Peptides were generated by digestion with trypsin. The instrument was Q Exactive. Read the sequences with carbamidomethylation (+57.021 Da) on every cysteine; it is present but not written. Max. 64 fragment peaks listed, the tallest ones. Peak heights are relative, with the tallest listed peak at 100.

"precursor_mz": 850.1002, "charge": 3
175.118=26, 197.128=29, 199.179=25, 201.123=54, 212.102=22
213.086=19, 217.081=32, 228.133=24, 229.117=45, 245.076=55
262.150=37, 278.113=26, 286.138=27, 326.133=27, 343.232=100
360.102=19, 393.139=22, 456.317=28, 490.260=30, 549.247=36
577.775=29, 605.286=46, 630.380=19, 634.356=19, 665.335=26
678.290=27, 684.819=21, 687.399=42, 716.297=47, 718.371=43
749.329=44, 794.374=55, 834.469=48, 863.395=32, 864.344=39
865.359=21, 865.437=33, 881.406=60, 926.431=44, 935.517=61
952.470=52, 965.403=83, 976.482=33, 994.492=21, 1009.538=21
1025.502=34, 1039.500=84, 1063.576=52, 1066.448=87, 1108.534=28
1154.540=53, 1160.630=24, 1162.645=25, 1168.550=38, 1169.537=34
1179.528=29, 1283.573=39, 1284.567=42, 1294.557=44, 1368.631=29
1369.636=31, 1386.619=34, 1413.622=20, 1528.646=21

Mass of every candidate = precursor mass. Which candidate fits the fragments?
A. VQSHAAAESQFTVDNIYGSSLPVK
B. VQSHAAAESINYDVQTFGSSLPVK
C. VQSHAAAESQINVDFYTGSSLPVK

The answer is VQSHAAAESINYDVQTFGSSLPVK, option B. The matched b and y ions number 8 for A, 15 for B and 8 for C.

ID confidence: very likely, 90%
Labelled peaks:
y3: 343.232
y9: 935.517
b9: 881.406
b8: 794.374
y10: 1063.576
y8: 834.469
y7: 687.399
b13: 1386.619
b10-H2O: 976.482
b9-H2O: 863.395
y4: 456.317
b11: 1108.534
b7: 665.335
y11: 1162.645
b2: 228.133
internal NYD: 393.139
b10: 994.492
y6: 630.380